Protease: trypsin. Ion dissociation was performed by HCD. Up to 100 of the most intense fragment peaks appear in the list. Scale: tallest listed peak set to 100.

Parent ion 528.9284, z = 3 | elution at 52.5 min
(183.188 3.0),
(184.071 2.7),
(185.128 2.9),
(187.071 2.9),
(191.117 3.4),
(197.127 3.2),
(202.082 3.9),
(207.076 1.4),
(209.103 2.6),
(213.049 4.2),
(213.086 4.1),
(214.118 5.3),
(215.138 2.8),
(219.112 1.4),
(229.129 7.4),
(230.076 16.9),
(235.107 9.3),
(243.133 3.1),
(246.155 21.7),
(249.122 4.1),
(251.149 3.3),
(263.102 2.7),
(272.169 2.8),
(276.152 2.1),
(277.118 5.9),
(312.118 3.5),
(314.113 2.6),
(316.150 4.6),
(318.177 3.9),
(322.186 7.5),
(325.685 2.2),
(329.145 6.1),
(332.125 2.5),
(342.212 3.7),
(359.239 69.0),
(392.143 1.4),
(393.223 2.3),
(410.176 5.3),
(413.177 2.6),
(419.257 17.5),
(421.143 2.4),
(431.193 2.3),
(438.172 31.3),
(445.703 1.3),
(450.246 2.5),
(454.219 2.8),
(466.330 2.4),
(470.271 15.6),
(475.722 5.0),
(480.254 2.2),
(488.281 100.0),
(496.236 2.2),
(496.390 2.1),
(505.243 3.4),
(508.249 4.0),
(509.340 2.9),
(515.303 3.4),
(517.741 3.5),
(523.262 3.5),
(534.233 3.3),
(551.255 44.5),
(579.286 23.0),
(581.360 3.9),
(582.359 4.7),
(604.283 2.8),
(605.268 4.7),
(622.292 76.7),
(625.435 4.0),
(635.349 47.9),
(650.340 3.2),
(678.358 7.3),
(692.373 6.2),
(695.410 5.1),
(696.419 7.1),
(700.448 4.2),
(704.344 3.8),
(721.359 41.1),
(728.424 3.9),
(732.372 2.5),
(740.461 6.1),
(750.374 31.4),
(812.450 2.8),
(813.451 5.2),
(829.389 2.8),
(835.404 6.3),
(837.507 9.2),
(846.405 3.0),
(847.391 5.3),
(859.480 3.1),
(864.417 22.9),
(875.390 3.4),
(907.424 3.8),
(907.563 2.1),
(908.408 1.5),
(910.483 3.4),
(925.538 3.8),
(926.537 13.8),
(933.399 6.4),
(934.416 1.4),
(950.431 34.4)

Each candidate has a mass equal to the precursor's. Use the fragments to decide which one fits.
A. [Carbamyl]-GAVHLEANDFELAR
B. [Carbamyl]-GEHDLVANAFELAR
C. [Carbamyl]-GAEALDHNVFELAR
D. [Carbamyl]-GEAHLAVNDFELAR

D fits best. Matched b and y ions: 11 for A, 10 for B, 7 for C and 16 for D.

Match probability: 99%
Annotation: LA internal at 185.128 | a2 at 202.082 | AH internal at 209.103 | VN internal at 214.118 | EL-CO internal at 215.138 | y2-NH3 at 229.129 | b2 at 230.076 | DF-CO internal at 235.107 | EL internal at 243.133 | y2 at 246.155 | FE-CO internal at 249.122 | HL internal at 251.149 | DF internal at 263.102 | FE internal at 277.118 | y5 2+ at 318.177 | AHL internal at 322.186 | VND internal at 329.145 | y3-NH3 at 342.212 | y3 at 359.239 | DFE internal at 392.143 | AHLA internal at 393.223 | a4 at 410.176 | b4 at 438.172 | y4-H2O at 470.271 | b9 2+ at 475.722 | y4 at 488.281 | a5 at 523.262 | b5 at 551.255 | b6-H2O at 604.283 | b6 at 622.292 | y5 at 635.349 | y12 2+ at 678.358 | b7 at 721.359 | y6-H2O at 732.372 | y6 at 750.374 | b8 at 835.404 | y7-H2O at 846.405 | y7-NH3 at 847.391 | y7 at 864.417 | b9-NH3 at 933.399 | b9 at 950.431